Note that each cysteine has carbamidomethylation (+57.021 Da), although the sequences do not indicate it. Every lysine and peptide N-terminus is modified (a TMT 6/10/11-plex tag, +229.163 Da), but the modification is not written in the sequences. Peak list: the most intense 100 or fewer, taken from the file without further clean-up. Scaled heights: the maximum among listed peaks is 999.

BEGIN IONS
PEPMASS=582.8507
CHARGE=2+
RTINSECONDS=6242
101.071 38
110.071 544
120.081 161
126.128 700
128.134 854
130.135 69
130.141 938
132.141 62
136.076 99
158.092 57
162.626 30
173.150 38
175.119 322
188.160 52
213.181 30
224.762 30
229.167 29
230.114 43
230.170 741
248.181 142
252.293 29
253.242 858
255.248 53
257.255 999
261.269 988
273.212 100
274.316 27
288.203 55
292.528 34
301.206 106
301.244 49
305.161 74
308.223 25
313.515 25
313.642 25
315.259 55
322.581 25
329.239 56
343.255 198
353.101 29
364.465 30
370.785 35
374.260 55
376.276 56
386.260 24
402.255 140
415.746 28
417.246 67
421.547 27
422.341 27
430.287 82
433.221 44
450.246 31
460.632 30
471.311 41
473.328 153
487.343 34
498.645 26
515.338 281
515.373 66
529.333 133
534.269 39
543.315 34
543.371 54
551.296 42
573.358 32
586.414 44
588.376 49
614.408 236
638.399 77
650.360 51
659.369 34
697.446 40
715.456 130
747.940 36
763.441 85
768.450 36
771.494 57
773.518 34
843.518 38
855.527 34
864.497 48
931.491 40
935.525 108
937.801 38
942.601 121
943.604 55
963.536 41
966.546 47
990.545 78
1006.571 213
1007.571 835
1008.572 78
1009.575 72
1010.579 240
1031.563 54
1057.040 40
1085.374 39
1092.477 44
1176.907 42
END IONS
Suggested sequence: ATLVTQFR
ID confidence: firm
PTMs: only the fixed ones
Chemical formula: C50[13C]4H90N13[15N]O14
Matched intensity: 40%
Bond coverage: 7 of 7
Neutral mass: 1163.687 Da
Order not shown by the fragments: none
Fragment matches: 101.071 immonium Q, 120.081 immonium F, 126.128 reporter ion, 128.134 reporter ion, 130.135 reporter ion, 130.141 reporter ion, 158.092 y1-NH3, 175.119 y1, 230.170 cleaved tag, 273.212 a1, 301.206 b1, 305.161 y2-NH3, 374.260 a2, 402.255 b2, 433.221 y3-NH3, 450.246 y3, 487.343 a3, 515.338 b3, 534.269 y4-NH3, 551.296 y4, 586.414 a4, 614.408 b4, 650.360 y5, 697.446 b5-H2O, 715.456 b5, 763.441 y6, 843.518 b6, 864.497 y7

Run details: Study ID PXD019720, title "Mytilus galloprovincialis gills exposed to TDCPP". Taxonomy: Mytilus galloprovincialis. Recorded for this sample: run type: fraction series; material: gills; mixed conditions: control, solvent control (acetone) and TDCPP 10 µg/L at 7 and 28 days; extract: high pH reversed-phase peptide fraction; fraction: fraction 8. Digestion enzyme: trypsin. The spectra were recorded on LTQ Orbitrap Elite.